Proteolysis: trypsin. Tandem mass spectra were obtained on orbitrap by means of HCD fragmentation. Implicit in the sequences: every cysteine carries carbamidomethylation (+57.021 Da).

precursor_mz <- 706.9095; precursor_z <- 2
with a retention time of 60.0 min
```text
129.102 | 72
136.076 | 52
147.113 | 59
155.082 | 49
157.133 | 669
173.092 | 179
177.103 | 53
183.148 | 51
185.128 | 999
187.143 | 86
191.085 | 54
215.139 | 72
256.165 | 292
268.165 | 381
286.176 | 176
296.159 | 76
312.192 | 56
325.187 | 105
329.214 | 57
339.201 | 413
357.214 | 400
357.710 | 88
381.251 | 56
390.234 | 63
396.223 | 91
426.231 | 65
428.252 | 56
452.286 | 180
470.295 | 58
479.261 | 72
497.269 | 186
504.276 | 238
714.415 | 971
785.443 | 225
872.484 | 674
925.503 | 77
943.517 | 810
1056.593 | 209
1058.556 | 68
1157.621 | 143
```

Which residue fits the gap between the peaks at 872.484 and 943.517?
The interval measures 71.033 and matches alanine (A), residue mass 71.037.

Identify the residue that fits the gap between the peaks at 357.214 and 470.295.
Measured gap 113.081 versus residue mass 113.084: a match to leucine or isoleucine (L/I).

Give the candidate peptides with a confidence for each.
ALATLASAPINATAK [99%]

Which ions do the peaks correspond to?
185.128 (b2), 714.415 (y7), 943.517 (y10), 872.484 (y9), 157.133 (a2), 339.201 (b4-H2O), 357.214 (b4), 268.165 (int(LAT-H2O)), 256.165 (b3), 504.276 (y5), 785.443 (y8), 1056.593 (y11), 497.269 (int(PINAT)), 452.286 (b5-H2O), 173.092 (int(AT)), 286.176 (int(LAT)), 325.187 (int(PIN)), 396.223 (int(APIN)), 357.710 (y7(2+)), 187.143 (int(TL-CO)), 925.503 (y10-H2O), 215.139 (int(TL)), 129.102 (y1-H2O), 390.234 (y4), 147.113 (y1), 470.295 (b5), 155.082 (int(AT-H2O))

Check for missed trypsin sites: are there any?
No site was missed.